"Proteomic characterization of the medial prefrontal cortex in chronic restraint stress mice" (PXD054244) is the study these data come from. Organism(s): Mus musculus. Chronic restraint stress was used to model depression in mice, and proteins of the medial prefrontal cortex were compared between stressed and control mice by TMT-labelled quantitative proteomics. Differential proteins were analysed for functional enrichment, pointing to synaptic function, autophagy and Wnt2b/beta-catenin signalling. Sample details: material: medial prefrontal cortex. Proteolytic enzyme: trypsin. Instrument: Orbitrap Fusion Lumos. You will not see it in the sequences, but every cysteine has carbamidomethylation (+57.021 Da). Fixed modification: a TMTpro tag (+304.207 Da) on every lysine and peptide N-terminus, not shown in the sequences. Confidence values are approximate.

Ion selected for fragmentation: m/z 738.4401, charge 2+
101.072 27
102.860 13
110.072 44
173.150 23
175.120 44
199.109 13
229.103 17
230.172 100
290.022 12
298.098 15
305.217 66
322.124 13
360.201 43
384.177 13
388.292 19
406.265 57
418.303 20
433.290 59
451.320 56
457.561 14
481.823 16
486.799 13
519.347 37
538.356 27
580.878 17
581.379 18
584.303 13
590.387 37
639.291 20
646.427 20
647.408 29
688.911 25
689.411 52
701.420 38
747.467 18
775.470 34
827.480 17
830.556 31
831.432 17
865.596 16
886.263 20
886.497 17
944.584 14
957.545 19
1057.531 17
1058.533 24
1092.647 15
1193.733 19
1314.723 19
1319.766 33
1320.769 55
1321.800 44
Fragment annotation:
- y1, 451.320
- y2, 538.356
- y3, 701.420
- y5, 886.497
- y6, 957.545
- b1, 406.265
- b2, 519.347
- b3, 590.387
- b4, 647.408
- b5, 775.470
- imm Q, 101.072
- intact tag, 305.217
Ranking:
* TLAGQYSK, probability 99%
Modifications: only the fixed ones; Formula: C54[13C]14H112N12[15N]4O19; Precursor mass error: +1.1 ppm; Matched intensity: 30%; Protein match: Disintegrin and metalloproteinase domain-containing protein 23 (Adam23, Q9R1V7); Protein positions: 249-256; Organism: Mus musculus; Neutral mass: 1474.866 Da